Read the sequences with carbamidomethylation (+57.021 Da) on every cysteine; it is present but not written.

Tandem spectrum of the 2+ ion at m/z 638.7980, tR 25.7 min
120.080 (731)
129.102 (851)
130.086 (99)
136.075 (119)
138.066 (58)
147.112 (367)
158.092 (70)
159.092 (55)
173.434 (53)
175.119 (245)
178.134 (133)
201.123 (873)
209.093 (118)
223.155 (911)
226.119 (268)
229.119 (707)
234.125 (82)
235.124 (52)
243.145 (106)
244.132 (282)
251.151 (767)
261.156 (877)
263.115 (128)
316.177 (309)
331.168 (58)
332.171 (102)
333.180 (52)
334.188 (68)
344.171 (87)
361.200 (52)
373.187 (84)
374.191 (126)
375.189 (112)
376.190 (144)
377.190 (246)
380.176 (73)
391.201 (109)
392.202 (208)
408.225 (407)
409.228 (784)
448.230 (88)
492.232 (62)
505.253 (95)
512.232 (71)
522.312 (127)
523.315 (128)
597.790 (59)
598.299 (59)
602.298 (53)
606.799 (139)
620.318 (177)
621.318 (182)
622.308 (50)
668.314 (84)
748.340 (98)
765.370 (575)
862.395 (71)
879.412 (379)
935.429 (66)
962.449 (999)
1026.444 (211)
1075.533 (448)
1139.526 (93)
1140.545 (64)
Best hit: HLM[+15.9949]NPYGSWR - 99%
Formula: C57H81N17O15S; Monoisotopic mass: 1275.5819 Da; Intensity explained: 38%; Backbone bonds with an ion: 9 of 9; Protein: Large ribosomal subunit protein mL45 (Mrpl45, Q9D0Q7); Residues: 251-260; Organism: Mus musculus; Measured neutral mass: 1275.581 Da; Order not shown by the fragments: none
Peak annotations: 136.075 Imm-Y, 158.092 y1-NH3, 159.092 Imm-W, 175.119 y1, 223.155 a2, 251.151 b2, 334.188 b3-CH4SO, 344.171 y2-NH3, 361.200 y2, 380.176 b3-H2O, 448.230 y3, 505.253 y4, 512.232 b4, 606.799 p-CH4SO 2+, 668.314 y5, 748.340 y6-NH3, 765.370 y6, 862.395 y7-NH3, 879.412 y7, 962.449 y8-CH4SO, 1026.444 y8, 1075.533 y9-CH4SO, 1139.526 y9

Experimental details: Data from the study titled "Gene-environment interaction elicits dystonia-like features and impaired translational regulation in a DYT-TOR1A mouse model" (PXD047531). Organism of origin: Mus musculus. Recorded for this sample: material: cerebral cortex; treatment: naive (no nerve injury); fraction: 5. Cleaved with trypsin. Mass spectrometer: Orbitrap Fusion. Fragmentation method: HCD.